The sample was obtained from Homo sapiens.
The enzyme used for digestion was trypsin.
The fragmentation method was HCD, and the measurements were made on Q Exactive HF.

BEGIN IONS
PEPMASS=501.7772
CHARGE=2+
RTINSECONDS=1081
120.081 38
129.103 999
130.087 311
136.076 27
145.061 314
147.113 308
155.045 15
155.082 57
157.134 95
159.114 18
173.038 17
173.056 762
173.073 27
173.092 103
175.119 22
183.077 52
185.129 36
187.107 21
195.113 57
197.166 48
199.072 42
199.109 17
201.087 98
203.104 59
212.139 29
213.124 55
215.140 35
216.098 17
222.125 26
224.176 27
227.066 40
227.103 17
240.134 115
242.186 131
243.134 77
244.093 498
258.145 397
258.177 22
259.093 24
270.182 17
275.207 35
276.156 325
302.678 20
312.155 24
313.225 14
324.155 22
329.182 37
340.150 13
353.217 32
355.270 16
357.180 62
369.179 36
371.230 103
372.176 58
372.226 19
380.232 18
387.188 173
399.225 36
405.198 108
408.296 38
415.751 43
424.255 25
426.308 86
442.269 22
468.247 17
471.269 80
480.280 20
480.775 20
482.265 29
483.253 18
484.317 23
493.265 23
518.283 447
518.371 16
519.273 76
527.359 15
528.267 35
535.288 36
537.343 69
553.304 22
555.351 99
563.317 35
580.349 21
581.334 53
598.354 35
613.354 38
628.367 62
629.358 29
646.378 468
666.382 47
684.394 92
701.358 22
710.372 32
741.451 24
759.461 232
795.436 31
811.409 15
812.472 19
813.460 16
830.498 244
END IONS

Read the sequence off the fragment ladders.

Precursor neutral mass is 1001.540 Da (m/z 501.7772, charge state 2+).

From a start of water plus a proton (19.018), the y ions read from the C-terminal end:
y1 147.113: +128.095 = K
y2 276.156: +129.043 = E
y3 405.198: +129.042 = E
y4 518.283: +113.085 = L/I
y5 646.378: +128.095 = K
y6 759.461: +113.083 = L/I
y7 830.498: +71.037 = A
From the last y ion up to MH+: 172.05 = a gap (could be D + G, in either order)

Beginning at a proton (1.007), read the b ions from the N-terminus:
b 173.056: +172.049 = a gap (could be D + G, in either order)
b 244.093: +71.037 = A
b 357.180: +113.087 = L/I
b 598.354: +241.174 = a gap (could be K + L/I, in either order)
What is left from the last b ion to MH+ less water: 386.18 = an open gap

Putting the steps together: <172.049>ALKLEEK. This is not a full sequence. I and L are not distinguished.

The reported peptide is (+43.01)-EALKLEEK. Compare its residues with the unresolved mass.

(+43.01)-E weighs 172.048, for the gap of 172.049.
The peptide's calculated mass is 1001.539 Da.

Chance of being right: 90%
Identified fragments: 129.10 y1-H2O, 130.09 y1-NH3, 145.06 a1, 147.11 y1, 157.13 int. AL-CO, 173.06 b1, 185.13 int. AL, 215.14 int. LE-CO, 216.10 a2, 242.19 int. LK, 243.13 int. LE, 244.09 b2, 258.15 y2-H2O, 259.09 int. EE, 276.16 y2, 313.23 int. ALK, 329.18 a3, 355.27 int. LKL, 357.18 b3, 371.23 y6-H2O 2+, 372.18 int. LEE, 380.23 y6 2+, 387.19 y3-H2O, 405.20 y3, 415.75 y7 2+, 426.31 int. ALKL, 468.25 b4-NH3, 493.27 parent-NH3 2+, 518.28 y4, 580.35 b5-H2O, 581.33 b5-NH3, 598.35 b5, 628.37 y5-H2O, 646.38 y5, 710.37 b6-NH3, 741.45 y6-H2O, 759.46 y6, 830.50 y7